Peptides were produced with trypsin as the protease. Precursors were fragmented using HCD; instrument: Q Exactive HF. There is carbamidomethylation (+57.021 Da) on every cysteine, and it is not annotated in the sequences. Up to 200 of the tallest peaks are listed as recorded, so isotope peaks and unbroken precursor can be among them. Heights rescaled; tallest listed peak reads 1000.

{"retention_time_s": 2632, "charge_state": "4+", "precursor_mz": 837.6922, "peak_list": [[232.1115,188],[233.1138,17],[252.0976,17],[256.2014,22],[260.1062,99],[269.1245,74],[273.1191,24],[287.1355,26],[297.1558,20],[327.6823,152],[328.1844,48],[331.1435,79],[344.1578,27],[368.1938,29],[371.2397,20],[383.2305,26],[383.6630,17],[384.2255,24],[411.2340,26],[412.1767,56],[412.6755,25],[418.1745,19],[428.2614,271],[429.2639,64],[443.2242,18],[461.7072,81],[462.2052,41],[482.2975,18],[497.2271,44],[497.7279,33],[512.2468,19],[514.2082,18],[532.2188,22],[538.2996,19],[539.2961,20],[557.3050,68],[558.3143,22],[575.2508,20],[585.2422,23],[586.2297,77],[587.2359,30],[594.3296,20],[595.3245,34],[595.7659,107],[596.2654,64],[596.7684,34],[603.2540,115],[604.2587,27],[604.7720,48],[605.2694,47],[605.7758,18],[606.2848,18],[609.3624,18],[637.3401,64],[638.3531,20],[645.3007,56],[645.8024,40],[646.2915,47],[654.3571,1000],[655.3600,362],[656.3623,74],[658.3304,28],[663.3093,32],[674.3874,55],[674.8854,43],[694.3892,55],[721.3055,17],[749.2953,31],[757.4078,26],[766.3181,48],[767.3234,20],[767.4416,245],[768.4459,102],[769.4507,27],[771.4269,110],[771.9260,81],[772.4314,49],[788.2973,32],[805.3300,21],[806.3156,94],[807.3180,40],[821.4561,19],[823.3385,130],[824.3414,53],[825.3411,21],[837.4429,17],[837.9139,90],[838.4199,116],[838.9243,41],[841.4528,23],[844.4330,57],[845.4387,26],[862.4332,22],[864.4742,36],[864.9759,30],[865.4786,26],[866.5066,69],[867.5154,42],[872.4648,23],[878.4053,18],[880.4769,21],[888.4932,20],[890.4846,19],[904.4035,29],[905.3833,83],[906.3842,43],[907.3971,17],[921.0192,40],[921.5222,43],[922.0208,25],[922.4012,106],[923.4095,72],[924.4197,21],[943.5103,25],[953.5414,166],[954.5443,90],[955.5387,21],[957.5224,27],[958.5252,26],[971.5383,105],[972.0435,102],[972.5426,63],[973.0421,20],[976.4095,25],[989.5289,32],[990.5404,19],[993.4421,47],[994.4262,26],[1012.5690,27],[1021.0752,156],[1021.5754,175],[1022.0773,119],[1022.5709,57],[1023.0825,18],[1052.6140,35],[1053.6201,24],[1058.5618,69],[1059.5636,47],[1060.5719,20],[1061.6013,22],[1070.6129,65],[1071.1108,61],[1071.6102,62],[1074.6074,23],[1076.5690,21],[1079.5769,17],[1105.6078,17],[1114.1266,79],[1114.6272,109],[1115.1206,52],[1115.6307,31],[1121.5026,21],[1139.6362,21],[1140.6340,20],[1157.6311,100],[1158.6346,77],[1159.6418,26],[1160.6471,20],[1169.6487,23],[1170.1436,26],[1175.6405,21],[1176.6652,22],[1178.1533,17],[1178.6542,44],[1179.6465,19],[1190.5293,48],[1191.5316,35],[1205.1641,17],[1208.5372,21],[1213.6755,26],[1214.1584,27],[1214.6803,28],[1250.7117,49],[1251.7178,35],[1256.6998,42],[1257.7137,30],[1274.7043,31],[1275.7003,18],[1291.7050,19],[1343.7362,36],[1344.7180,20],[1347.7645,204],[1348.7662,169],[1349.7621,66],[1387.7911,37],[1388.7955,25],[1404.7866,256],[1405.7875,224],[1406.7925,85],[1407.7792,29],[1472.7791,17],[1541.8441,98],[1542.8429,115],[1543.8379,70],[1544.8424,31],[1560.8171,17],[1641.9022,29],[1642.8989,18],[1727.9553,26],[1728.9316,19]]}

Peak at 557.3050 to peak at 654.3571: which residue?
The difference is 97.0521, which corresponds to proline (P), residue mass 97.0528.

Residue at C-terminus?
Arginine, symbol R.

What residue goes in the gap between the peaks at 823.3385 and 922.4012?
Observed 99.0627, residue mass 99.0684, matched to valine (V).

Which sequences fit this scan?
CVASNAYGVAQSVVTLSVHGPPTVSVLPEGPVR
Match probability: 0.99

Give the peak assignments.
232.1115 a2, 233.1138 a2 isotope, 260.1062 b2, 269.1245 AQS-18 internal, 273.1191 ASN internal, 287.1355 AQS internal, 327.6823 y6(2+), 328.1844 y6(2+) isotope, 331.1435 b3, 344.1578 ASNA internal, 371.2397 y3, 384.2255 y7(2+), 411.2340 y4-17, 418.1745 b4, 428.2614 y4, 429.2639 y4 isotope, 514.2082 b5-18, 532.2188 b5, 539.2961 y5-18, 557.3050 y5, 585.2422 b6-18, 586.2297 b6-17, 587.2359 b6-17 isotope, 603.2540 b6, 604.2587 b6 isotope, 654.3571 y6, 655.3600 y6 isotope, 656.3623 y6 2nd isotope, 674.3874 y13(2+), 674.8854 y13(2+) isotope, 694.3892 y14-17(2+), 749.2953 b7-17, 766.3181 b7, 767.3234 b7 isotope, 767.4416 y7, 768.4459 y7 isotope, 769.4507 y7 2nd isotope, 771.4269 y15(2+), 771.9260 y15(2+) isotope, 772.4314 y15(2+) 2nd isotope, 805.3300 b8-18, 806.3156 b8-17, 807.3180 b8-17 isotope, 823.3385 b8, 824.3414 b8 isotope, 825.3411 b8 2nd isotope, 864.4742 y17(2+), 864.9759 y17(2+) isotope, 865.4786 y17(2+) 2nd isotope, 866.5066 y8, 867.5154 y8 isotope, 904.4035 b9-18, 905.3833 b9-17, 906.3842 b9-17 isotope, 921.0192 y18(2+), 921.5222 y18(2+) isotope, 922.0208 y18(2+) 2nd isotope, 922.4012 b9, 923.4095 b9 isotope, 924.4197 b9 2nd isotope, 953.5414 y9, 954.5443 y9 isotope, 971.5383 y19(2+), 972.0435 y19(2+) isotope, 972.5426 y19(2+) 2nd isotope, 973.0421 y19(2+) 3rd isotope, 993.4421 b10, 1012.5690 y20-17(2+), 1021.0752 y20(2+), 1021.5754 y20(2+) isotope, 1022.0773 y20(2+) 2nd isotope, 1022.5709 y20(2+) 3rd isotope, 1052.6140 y10, 1053.6201 y10 isotope, 1061.6013 y21-18(2+), 1070.6129 y21(2+), 1071.1108 y21(2+) isotope, 1071.6102 y21(2+) 2nd isotope, 1105.6078 y22-17(2+), 1114.1266 y22(2+), 1114.6272 y22(2+) isotope, 1115.1206 y22(2+) 2nd isotope, 1115.6307 y22(2+) 3rd isotope, 1121.5026 b11, 1169.6487 y23-17(2+), 1170.1436 y23-17(2+) isotope, 1178.1533 y23(2+), 1178.6542 y23(2+) isotope, 1190.5293 b12-18, 1191.5316 b12-18 isotope, 1205.1641 y24-17(2+), 1208.5372 b12, 1213.6755 y24(2+), 1250.7117 y12, 1251.7178 y12 isotope, 1347.7645 y13, 1348.7662 y13 isotope, 1349.7621 y13 2nd isotope, 1404.7866 y14, 1405.7875 y14 isotope, 1406.7925 y14 2nd isotope, 1541.8441 y15, 1542.8429 y15 isotope, 1543.8379 y15 2nd isotope, 1544.8424 y15 3rd isotope, 1727.9553 y17

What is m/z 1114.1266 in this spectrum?
m/z 1114.1266 is due to y22(2+), that is, the last 22 residues (SVVTLSVHGPPTVSVLPEGPVR), charge 2+.